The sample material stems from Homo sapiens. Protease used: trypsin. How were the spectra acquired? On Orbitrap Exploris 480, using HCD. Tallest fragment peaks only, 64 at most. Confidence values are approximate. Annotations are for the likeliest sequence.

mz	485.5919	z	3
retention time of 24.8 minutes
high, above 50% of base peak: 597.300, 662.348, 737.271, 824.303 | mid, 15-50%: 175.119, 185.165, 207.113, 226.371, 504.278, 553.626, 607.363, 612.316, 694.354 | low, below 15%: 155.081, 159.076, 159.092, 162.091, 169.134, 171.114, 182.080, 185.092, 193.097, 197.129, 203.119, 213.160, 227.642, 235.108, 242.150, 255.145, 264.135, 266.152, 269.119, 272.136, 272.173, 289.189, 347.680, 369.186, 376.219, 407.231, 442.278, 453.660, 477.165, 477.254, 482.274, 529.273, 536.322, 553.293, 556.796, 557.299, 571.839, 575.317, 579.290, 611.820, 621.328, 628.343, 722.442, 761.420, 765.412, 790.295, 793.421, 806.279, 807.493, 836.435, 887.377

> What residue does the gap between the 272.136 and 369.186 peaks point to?
A gap of 97.050 fits proline (P), residue mass 97.053.

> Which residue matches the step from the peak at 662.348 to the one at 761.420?
The observed gap, 99.072, agrees with the residue mass of valine (V), 99.068.

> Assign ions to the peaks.
272.136 b(2)+, 289.189 y(3)+, 347.680 b(6)++, 369.186 b(3)+, 376.219 y(4)+, 482.274 b(4)+, 504.278 y(6)+, 557.299 y(7)-H2O+, 575.317 y(7)+, 579.290 b(5)-H2O+, 597.300 b(5)+, 662.348 y(8)+, 694.354 b(6)+, 761.420 y(9)+, 793.421 b(7)+

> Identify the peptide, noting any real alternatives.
{"RDPIDPVSAGASAAK": "99%"}

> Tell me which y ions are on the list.
y3, y4, y6, y7, y8 and y9.